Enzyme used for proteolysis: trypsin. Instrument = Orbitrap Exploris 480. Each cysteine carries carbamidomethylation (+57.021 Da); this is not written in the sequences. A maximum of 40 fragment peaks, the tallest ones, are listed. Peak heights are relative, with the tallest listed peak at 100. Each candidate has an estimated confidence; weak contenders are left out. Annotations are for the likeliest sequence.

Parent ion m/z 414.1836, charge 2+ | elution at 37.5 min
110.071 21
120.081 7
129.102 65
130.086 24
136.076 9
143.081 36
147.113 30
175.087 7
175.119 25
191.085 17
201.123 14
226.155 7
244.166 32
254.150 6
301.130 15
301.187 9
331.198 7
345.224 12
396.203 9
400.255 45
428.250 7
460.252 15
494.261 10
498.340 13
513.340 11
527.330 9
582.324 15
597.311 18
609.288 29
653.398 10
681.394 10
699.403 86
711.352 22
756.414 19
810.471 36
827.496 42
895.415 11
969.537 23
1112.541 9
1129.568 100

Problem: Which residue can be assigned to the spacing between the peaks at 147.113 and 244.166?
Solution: Gap: 97.053 | Match: proline (P) | Residue mass: 97.053

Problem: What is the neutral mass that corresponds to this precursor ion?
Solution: In daltons, 826.353, from (m/z − 1.00728) × 2.

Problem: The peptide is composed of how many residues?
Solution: Peptide length = 7 residues.

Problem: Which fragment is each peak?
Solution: y1-18 = 129.102, y2 = 244.166, y1 = 147.113, y5 = 609.288, y1-17 = 130.086, a2 = 191.085, y4 = 494.261, immonium Y = 136.076, y3 = 331.198, y2-18 = 226.155

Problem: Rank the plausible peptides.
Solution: SMDYSPK, 99%

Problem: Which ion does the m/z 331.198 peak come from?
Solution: The ion at m/z 331.198 is y3, corresponding to the last 3 residues (SPK), charge 1+.